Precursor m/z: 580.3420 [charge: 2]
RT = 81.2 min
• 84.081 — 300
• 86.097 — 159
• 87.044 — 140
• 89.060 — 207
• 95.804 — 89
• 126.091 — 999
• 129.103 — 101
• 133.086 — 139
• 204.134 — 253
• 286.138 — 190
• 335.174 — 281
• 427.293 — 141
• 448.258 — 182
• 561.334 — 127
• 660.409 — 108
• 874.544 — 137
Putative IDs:
#1 DK[Acetyl]TLVLLMGK (99%)
Chemical formula: C52H94N12O15S; Theoretical neutral mass: 1158.6682 Da; Mass error: +1.0 ppm; Intensity explained: 80%; Bonds covered: 5 of 9; Taxon: Homo sapiens; Peptide ends: one end was not made by the enzyme; Stretches of unproven order: D1-K2, T3-L4, V5-L6, G9-K10
Identified fragments: {"126.091": "imm. K(ac)-NH3", "84.081": "imm. K-NH3", "335.174": "y3", "204.134": "y2", "286.138": "b2", "448.258": "y4", "86.097": "imm. L/I", "427.293": "internal-TLVL", "874.544": "y8", "660.409": "y6", "129.103": "y1-H2O"}

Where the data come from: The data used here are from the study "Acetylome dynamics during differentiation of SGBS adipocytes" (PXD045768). The sample analysed here came from Homo sapiens. Experimental condition: strain: SGBS; material: differentiating adipocytes (cells); treatment: adipogenic differentiation; extract: acetyl-lysine immunoaffinity enriched peptides. Digestion was done with trypsin. The mass spectrometer was Q Exactive HF.